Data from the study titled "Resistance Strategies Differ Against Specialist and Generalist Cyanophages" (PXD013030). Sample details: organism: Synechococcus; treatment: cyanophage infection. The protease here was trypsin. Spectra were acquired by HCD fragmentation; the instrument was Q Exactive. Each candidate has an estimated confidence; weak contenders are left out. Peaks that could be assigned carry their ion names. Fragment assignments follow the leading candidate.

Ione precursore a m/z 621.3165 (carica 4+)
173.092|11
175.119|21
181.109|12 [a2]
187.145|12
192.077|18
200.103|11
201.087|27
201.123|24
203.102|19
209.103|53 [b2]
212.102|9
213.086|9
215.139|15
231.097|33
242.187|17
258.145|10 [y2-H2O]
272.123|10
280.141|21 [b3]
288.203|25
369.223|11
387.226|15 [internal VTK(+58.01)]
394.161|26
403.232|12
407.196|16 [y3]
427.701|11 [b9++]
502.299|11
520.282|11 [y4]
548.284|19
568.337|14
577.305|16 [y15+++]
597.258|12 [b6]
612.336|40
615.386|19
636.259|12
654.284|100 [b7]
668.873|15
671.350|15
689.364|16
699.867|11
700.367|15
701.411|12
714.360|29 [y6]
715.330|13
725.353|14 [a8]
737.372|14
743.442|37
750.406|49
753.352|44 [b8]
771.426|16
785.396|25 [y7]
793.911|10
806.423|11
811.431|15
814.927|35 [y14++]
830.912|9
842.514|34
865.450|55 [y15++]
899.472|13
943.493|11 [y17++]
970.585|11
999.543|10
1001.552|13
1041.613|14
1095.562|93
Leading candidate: AHASTEGVTK(+58.01)FLNPSVAGHLMEK
Match probability: 35%
Could also be: none of these, 65%
Measured neutral mass: 2481.237 Da